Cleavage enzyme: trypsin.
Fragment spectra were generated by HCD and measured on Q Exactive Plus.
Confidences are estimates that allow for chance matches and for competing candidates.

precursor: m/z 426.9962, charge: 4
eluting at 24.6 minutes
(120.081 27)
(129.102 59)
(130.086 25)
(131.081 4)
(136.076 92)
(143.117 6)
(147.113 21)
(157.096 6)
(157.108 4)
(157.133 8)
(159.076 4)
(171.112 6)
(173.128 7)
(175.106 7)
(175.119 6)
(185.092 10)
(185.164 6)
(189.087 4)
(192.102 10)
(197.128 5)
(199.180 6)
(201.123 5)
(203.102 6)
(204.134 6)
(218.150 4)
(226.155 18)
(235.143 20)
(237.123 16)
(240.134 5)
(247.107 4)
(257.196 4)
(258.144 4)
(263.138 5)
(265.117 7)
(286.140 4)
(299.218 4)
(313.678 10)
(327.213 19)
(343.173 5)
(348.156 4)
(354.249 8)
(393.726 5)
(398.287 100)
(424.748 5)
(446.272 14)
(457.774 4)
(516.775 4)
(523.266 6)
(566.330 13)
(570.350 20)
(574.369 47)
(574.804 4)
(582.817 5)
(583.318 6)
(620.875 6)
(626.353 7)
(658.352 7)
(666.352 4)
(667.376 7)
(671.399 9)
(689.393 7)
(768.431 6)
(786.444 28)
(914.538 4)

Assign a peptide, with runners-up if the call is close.
- VYTTTPKKPN(+0.98)SALRK (prob. 99%)

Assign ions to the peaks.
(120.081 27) ?
(129.102 59) y1-H2O
(130.086 25) y1-NH3
(131.081 4) ?
(136.076 92) imm. Y
(143.117 6) ?
(147.113 21) y1
(157.096 6) ?
(157.108 4) ?
(157.133 8) ?
(159.076 4) ?
(171.112 6) ?
(173.128 7) ?
(175.106 7) ?
(175.119 6) ?
(185.092 10) ?
(185.164 6) ?
(189.087 4) ?
(192.102 10) ?
(197.128 5) ?
(199.180 6) ?
(201.123 5) ?
(203.102 6) ?
(204.134 6) ?
(218.150 4) ?
(226.155 18) ?
(235.143 20) a2
(237.123 16) ?
(240.134 5) ?
(247.107 4) ?
(257.196 4) ?
(258.144 4) ?
(263.138 5) b2
(265.117 7) ?
(286.140 4) ?
(299.218 4) ?
(313.678 10) ?
(327.213 19) ?
(343.173 5) ?
(348.156 4) ?
(354.249 8) internal PKK
(393.726 5) y7(2+)
(398.287 100) y3-H2O
(424.748 5) ?
(446.272 14) ?
(457.774 4) y8(2+)
(516.775 4) ?
(523.266 6) ?
(566.330 13) internal PKKPN(+0.98)
(570.350 20) y10(2+)
(574.369 47) y5
(574.804 4) ?
(582.817 5) ?
(583.318 6) ?
(620.875 6) y11(2+)
(626.353 7) ?
(658.352 7) ?
(666.352 4) ?
(667.376 7) ?
(671.399 9) y12(2+)
(689.393 7) y6
(768.431 6) y7-H2O
(786.444 28) y7
(914.538 4) y8

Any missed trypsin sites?
The enzyme failed to cut after K7 and R14, giving a count of 2.

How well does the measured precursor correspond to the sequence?
Error -0.8 ppm vs. calculated m/z 426.9965.

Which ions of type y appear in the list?
y1, y5, y6, y7, y8, y10, y11 and y12.